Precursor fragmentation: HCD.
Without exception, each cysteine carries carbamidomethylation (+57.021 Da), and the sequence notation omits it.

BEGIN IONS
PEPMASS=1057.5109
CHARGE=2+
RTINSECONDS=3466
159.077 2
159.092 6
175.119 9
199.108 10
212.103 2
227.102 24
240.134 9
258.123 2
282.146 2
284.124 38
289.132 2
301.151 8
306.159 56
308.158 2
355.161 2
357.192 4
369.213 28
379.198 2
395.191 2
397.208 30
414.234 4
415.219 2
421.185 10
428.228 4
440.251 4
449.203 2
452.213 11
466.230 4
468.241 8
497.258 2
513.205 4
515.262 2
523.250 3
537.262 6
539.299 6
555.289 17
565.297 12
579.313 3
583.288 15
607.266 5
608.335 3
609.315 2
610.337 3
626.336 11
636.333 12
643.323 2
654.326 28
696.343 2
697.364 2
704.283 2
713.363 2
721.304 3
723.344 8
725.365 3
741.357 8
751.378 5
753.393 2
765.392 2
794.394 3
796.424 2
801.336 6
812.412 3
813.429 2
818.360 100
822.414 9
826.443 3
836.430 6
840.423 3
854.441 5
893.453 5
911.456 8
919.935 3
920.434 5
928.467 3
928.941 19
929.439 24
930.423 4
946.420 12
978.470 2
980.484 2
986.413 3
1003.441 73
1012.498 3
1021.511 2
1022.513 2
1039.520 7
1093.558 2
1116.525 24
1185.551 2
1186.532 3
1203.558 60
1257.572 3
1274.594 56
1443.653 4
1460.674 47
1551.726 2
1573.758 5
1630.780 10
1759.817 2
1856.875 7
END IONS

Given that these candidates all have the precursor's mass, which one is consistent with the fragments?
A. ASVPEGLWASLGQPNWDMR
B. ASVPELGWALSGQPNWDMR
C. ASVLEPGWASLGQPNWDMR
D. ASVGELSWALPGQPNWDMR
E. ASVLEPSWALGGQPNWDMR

A, that is, ASVPEGLWASLGQPNWDMR. Matching the b and y ions to the spectrum gives 21 for A, 19 for B, 18 for C, 12 for D and 12 for E.

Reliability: 99%
Annotated peaks: b(2) at 159.077; imm(W) at 159.092; y(1) at 175.119; PE-28 internal at 199.108; PN internal at 212.103; PE internal at 227.102; b(3)-18 at 240.134; WA internal at 258.123; PEG internal at 284.124; y(2)-17 at 289.132; y(2) at 306.159; GLW internal at 357.192; PEGL internal at 397.208; y(3) at 421.185; GLWA internal at 428.228; b(5)-18 at 466.230; b(6)-18 at 523.250; PEGLW internal at 583.288; y(4) at 607.266; b(7)-18 at 636.333; PEGLWA internal at 654.326; y(5)-17 at 704.283; y(5) at 721.304; y(6)-17 at 801.336; y(6) at 818.360; b(8)-18 at 822.414; b(8) at 840.423; b(9)-18 at 893.453; b(9) at 911.456; y(16)-18^2+ at 919.935; y(16)-17^2+ at 920.434; y(16)^2+ at 928.941; y(16)^2+ M+1 at 929.439; y(7) at 946.420; y(17)^2+ at 978.470; b(10)-18 at 980.484; y(8)-17 at 986.413; y(8) at 1003.441; b(11)-18 at 1093.558; y(9) at 1116.525; y(10)-18 at 1185.551; y(10)-17 at 1186.532; y(10) at 1203.558; y(11)-17 at 1257.572; y(11) at 1274.594; y(12)-17 at 1443.653; y(12) at 1460.674; y(13) at 1573.758; y(14) at 1630.780; y(15) at 1759.817; y(16) at 1856.875